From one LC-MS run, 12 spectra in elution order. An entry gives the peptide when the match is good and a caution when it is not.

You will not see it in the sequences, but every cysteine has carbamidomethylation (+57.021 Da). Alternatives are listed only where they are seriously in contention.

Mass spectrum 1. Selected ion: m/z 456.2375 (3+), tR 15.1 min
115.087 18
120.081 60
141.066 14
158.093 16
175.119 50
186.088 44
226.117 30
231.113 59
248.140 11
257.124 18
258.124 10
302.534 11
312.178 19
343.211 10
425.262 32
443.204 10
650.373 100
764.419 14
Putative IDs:
  QFANAANPQIHR	good, 90%
Cleavages seen: 5 of 11 | Order not shown by the fragments: Q1-A6, P8-Q9
Peaks accounted for:
mz,ion
650.373,y(5)
120.081,imm. F
175.119,y(1)
186.088,int AN
425.262,y(3)
226.117,int PQ
312.178,y(2)
257.124,int ANA
158.093,y(1)-NH3
764.419,y(6)
248.140,a(2)
443.204,b(4)-H2O
258.124,b(2)-H2O

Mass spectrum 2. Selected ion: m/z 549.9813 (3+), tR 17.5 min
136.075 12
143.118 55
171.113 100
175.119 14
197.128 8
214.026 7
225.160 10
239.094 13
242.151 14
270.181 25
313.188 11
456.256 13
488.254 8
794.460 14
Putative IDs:
  VAVAAGTAGRPAAVPPSR	good, 90%
Cleavages seen: 4 of 17 | Order not shown by the fragments: V1-A2, A4-V14, P15-S17
Peaks accounted for:
mz,ion
171.113,b(2)
143.118,a(2)
270.181,b(3)
175.119,y(1)
242.151,int AVA
456.256,y(4)
313.188,int AVAA
197.128,int VP

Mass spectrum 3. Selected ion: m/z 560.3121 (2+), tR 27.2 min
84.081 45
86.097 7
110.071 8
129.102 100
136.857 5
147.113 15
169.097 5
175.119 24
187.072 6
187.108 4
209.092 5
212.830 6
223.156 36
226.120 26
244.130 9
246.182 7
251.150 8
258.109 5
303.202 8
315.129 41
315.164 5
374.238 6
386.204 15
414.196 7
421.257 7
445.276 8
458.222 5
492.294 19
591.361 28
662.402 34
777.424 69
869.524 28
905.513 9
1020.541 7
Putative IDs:
  VDKDAVAFVR	firm, 99%
Cleavages seen: 8 of 9 | Order not shown by the fragments: F8-V9
Peaks accounted for:
mz,ion
777.424,y(7)
84.081,imm. K-NH3
662.402,y(6)
591.361,y(5)
175.119,y(1)
492.294,y(4)
905.513,y(8)
421.257,y(3)
1020.541,y(9)
458.222,b(4)
315.164,int KDA
187.108,a(2)

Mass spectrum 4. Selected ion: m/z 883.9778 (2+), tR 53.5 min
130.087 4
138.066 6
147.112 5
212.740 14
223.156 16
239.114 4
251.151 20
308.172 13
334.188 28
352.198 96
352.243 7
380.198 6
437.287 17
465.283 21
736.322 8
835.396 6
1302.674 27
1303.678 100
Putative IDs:
  LTHLPTGIVVSMQNEK	tentative, 55%
  ITHLPTGIVVSMQNEK	speculative, 20%
  ITHLPTGLVVSMQNEK	speculative, 5%
  ITHIPTGLVVSMQNEK	speculative, 5%
The sequence fits with Ile and with Leu.
Peaks accounted for, taking the likeliest candidate:
mz,ion
352.198,b(3)
334.188,b(3)-H2O
1302.674,y(12)
465.283,b(4)
251.151,int HL
437.287,a(4)
223.156,int HL-CO
736.322,y(6)
835.396,y(7)
147.112,y(1)
130.087,y(1)-NH3
239.114,int TH

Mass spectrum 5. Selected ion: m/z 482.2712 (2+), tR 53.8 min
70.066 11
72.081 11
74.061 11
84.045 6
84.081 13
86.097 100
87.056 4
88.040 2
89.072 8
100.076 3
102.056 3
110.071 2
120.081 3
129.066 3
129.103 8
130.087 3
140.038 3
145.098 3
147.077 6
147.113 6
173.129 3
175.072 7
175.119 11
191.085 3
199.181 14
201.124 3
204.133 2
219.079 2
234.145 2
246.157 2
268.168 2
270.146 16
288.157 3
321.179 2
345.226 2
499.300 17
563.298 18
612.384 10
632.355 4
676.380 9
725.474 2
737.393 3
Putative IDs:
  SSLLGM[Oxidation]LAR	good, 90%
Cleavages seen: 5 of 8 | Order not shown by the fragments: G5-L7
Peaks accounted for:
mz,ion
86.097,imm. L/I
563.298,y(5)
499.300,y(5)-CH4SO
270.146,b(3)-H2O
175.119,y(1)
612.384,y(6)-CH4SO
676.380,y(6)
175.072,b(2)
147.077,a(2)
201.124,int SL
288.157,b(3)
173.129,int SL-CO
725.474,y(7)-CH4SO
246.157,y(2)

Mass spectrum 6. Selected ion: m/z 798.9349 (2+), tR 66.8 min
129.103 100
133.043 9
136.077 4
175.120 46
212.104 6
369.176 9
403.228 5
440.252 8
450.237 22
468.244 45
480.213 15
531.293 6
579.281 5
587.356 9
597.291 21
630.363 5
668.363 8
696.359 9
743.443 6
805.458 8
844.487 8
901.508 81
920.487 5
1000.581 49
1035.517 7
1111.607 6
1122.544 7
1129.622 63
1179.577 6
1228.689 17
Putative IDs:
  [Gln->pyro-Glu]-QEKVEVGTIVQLDR	firm, 99%
Cleavages seen: 10 of 13 | Protein: 50S ribosomal protein L21 (rplU, A0ACD4BAA8) | Order not shown by the fragments: Q1-K3, L12-D13
Peaks accounted for:
mz,ion
901.508,y(8)
1129.622,y(10)
1000.581,y(9)
175.120,y(1)
468.244,b(4)
450.237,b(4)-H2O
597.291,b(5)
1228.689,y(11)
369.176,b(3)
696.359,b(6)
844.487,y(7)
440.252,a(4)
668.363,a(6)
531.293,y(4)
1111.607,y(10)-H2O
743.443,y(6)
579.281,b(5)-H2O
630.363,y(5)
403.228,y(3)

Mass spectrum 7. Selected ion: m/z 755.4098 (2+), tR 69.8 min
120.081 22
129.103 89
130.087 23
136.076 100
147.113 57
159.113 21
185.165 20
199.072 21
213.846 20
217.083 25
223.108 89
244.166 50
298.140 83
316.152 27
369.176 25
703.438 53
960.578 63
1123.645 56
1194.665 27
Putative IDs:
  ESVAYGTVGSLSVLK	good, 90%
Cleavages seen: 6 of 14 | Order not shown by the fragments: E1-S2, G6-V8, G9-L14
Peaks accounted for:
mz,ion
136.076,imm. Y
129.103,y(1)-H2O
298.140,b(3)-H2O
960.578,y(10)
147.113,y(1)
1123.645,y(11)
703.438,y(7)
316.152,b(3)
369.176,b(4)-H2O
217.083,b(2)
130.087,y(1)-NH3
199.072,b(2)-H2O

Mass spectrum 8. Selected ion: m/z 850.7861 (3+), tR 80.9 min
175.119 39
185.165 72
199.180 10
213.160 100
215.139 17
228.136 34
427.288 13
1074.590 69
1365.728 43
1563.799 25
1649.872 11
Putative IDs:
  VLITGQDPYPTPGHPIGLSFAVDR	good, 90%
Cleavages seen: 6 of 23 | Protein: Uracil-DNA glycosylase (ung, A0A4Y4B4L2) | Order not shown by the fragments: V1-L2, I3-T4, G5-Y9, P10-T11, P12-H14, P15-D23
Peaks accounted for:
mz,ion
213.160,b(2)
185.165,a(2)
1074.590,y(10)
1365.728,y(13)
175.119,y(1)
1563.799,y(15)
215.139,int IT
427.288,b(4)

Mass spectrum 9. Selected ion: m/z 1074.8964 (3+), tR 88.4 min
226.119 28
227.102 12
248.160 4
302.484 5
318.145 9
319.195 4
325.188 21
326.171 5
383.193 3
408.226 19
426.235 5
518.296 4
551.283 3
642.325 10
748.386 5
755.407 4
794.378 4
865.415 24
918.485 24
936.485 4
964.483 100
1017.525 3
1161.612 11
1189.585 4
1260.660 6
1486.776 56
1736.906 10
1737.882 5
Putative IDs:
  HVATADQAAVPQVTFSIPEVGSVGLTEAQATK	good, 90%
Cleavages seen: 12 of 31 | Order not shown by the fragments: H1-A8, P11-Q12, V13-I17, P18-E19, G21-V23, G24-L25, T26-E27, A28-Q29, T31-K32
Peaks accounted for:
mz,ion
964.483,b(10)
1486.776,y(15)
226.119,int PQ
918.485,y(9)
865.415,b(9)
325.188,int VPQ
227.102,int PE
1161.612,y(12)
1736.906,b(17)
1260.660,y(13)
748.386,y(7)
326.171,int PEV
426.235,int PQVT
1189.585,b(12)
936.485,a(10)
794.378,b(8)
518.296,y(5)
248.160,y(2)
319.195,y(3)
1017.525,y(20)++
383.193,int PEVG

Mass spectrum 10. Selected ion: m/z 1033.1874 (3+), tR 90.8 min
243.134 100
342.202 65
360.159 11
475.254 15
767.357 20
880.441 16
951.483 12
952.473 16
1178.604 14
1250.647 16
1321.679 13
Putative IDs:
  LEVMLGYSDSSKDVGPVAANLALYEAQEK	good, 90%
Cleavages seen: 7 of 28 | Order not shown by the fragments: L1-E2, M4-A19, N20-L21, Y24-E25, A26-K29
Peaks accounted for:
mz,ion
243.134,b(2)
342.202,b(3)
767.357,y(6)
880.441,y(7)
952.473,y(27)+++
475.254,y(4)
1178.604,y(10)
951.483,y(8)
360.159,int EVM

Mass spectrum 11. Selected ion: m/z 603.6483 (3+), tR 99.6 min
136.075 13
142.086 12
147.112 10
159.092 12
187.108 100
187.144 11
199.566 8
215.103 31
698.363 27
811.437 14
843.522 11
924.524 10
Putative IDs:
  DVLDAGWQLLHVTGER	good, 90%
Cleavages seen: 4 of 15 | Order not shown by the fragments: D1-V2, L3-Q8, H11-R16
Peaks accounted for:
mz,ion
187.108,a(2)
215.103,b(2)
698.363,y(6)
811.437,y(7)
159.092,imm. W
924.524,y(8)

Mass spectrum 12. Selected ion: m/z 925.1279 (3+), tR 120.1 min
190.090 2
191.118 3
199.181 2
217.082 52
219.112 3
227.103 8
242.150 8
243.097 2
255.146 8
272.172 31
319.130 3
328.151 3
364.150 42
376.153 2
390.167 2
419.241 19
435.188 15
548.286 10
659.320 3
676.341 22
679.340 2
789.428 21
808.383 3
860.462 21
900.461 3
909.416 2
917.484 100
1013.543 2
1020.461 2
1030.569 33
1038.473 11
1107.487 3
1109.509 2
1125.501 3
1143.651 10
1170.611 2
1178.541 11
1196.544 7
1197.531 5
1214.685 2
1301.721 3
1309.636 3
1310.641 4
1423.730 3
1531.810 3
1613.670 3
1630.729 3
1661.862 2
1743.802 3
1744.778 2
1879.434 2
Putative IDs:
  SEFAPETLTHETESALLGALQEFPR	firm, 99%
Cleavages seen: 15 of 24 | Order not shown by the fragments: S1-E2, P5-E11, T12-E13, P24-R25
Peaks accounted for:
mz,ion
917.484,y(8)
217.082,b(2)
364.150,b(3)
1030.569,y(9)
272.172,y(2)
676.341,y(5)
860.462,y(7)
789.428,y(6)
419.241,y(3)
435.188,b(4)
1143.651,y(10)
548.286,y(4)
242.150,int LQ
255.146,y(2)-NH3
227.103,int PE
900.461,y(8)-NH3
1531.810,y(14)
1743.802,b(16)
328.151,int PET
1301.721,y(12)
191.118,int FA-CO
659.320,y(5)-NH3
1630.729,b(15)
219.112,int FA
1214.685,y(11)
679.340,int PETLTH
1013.543,y(9)-NH3

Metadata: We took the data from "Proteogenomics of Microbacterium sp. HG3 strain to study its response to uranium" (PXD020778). Organism of origin: Microbacterium sp. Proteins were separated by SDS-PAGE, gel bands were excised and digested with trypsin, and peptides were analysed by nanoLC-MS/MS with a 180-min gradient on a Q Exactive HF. Enzyme: trypsin. Instrument for these spectra: Q Exactive HF.